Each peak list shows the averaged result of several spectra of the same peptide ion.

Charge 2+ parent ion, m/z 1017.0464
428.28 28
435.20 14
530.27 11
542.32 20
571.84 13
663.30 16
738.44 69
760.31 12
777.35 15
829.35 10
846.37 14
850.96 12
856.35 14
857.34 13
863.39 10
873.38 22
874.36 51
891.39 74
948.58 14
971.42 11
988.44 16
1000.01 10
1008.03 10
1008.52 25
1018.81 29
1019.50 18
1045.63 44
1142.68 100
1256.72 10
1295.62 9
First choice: FWTIDNNPPPLPVNPAIK
Chance of being right: 99%
Cleavages seen: 9 of 17
Fragment matches: {"y4": 428.28, "y5": 542.32, "y7": 738.44, "y9": 948.58, "y10": 1045.63, "y11": 1142.68, "y11^2": 571.84, "y12": 1256.72, "b3": 435.20, "b5": 663.30, "b6": 777.35, "b7": 891.39, "b8": 988.44, "b11": 1295.62, "b4-18": 530.27, "b7-18": 873.38, "b7-17": 874.36, "b8-17": 971.42, "a7": 863.39, "prec-18^2": 1008.03, "prec-17^2": 1008.52}

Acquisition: The biological material was derived from Zea mays. The technique used to fragment the peptides was CID.